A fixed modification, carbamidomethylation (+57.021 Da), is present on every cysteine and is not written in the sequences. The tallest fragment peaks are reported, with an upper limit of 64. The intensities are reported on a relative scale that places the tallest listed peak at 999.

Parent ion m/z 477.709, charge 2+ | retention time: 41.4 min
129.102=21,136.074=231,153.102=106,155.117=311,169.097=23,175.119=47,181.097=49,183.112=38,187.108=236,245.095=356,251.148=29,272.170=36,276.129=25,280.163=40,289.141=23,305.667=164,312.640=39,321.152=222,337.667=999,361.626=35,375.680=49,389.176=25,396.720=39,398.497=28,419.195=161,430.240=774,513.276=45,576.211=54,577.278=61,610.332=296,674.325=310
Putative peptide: S(ph)IPM(ox)PASR (0.98)
Matched intensity: 65%
Backbone bonds with an ion: 4 of 7
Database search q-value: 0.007
Protein: Insulin receptor substrate 1 (IRS1, P35568)
Residues: 374-381
Peaks accounted for:
  169.097 PA internal
  175.119 y1
  183.112 b2-H3PO4
  245.095 PM(ox) internal
  280.163 b3-H3PO4
  289.141 y5²⁺
  305.667 y6-CH4SO²⁺
  337.667 y6²⁺
  430.240 y4
  513.276 y5-CH4SO
  577.278 y5
  610.332 y6-CH4SO
  674.325 y6

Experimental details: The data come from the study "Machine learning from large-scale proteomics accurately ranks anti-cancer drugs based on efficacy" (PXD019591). The sample under study is from Homo sapiens. Conditions of this sample: material: cancer cell line. Protease used: trypsin. Instrument | Q Exactive Plus.